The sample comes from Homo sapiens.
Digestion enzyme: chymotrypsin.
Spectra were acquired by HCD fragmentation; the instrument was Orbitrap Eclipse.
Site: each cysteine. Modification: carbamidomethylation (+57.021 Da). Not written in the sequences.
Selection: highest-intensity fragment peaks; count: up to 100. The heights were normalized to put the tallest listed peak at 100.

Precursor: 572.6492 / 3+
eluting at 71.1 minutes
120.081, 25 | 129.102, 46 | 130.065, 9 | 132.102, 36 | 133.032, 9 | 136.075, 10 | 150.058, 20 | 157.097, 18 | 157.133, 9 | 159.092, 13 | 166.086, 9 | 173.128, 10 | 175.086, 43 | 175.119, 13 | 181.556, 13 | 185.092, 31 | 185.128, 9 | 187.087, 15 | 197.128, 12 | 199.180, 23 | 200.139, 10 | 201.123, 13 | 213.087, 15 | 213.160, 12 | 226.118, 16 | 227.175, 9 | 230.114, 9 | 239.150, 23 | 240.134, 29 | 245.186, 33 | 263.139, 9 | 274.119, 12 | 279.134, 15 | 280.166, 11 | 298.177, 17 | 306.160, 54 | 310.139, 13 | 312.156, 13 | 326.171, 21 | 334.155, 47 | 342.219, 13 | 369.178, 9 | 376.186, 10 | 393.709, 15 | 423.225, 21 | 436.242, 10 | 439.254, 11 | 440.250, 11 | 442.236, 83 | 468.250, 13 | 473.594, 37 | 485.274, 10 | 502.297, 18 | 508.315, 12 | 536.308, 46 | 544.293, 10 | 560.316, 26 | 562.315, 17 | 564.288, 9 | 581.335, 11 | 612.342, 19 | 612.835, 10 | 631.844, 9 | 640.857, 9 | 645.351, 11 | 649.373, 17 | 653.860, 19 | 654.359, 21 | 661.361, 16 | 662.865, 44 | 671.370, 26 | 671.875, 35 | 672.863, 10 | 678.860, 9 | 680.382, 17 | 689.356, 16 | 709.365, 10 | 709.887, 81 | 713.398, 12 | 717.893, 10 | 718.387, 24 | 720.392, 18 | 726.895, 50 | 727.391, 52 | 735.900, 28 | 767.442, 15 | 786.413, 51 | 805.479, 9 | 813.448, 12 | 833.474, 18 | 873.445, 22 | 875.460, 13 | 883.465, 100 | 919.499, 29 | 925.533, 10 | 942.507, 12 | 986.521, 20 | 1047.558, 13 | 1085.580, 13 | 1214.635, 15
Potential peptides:
#1 SPLPPDLLPPEAAKDR (confidence 99%)
Elemental formula: C77H126N20O24
Calculated monoisotopic mass: 1714.9254 Da
Intensity explained: 33%
Protein match: Kinesin-like protein KIF1A (KIF1A, Q12756)
Specificity: one end was not made by the enzyme
Order not fixed by the main ion series: S1-P2, D6-L7, A12-D15
Peak identities: 157.097 a2; 175.119 y1; 185.092 b2; 280.166 b3-H2O; 298.177 b3; 310.139 int PPD; 326.171 int PDL; 369.178 int PEAA; 393.709 y7++; 423.225 int LPPD; 439.254 int PDLL; 442.236 y8++; 473.594 y13+++; 536.308 int PPDLL; 560.316 y5; 612.835 y11++; 661.361 y12++; 689.356 y6; 709.887 y13++; 720.392 b7; 786.413 y7; 805.479 a8; 833.474 b8; 883.465 y8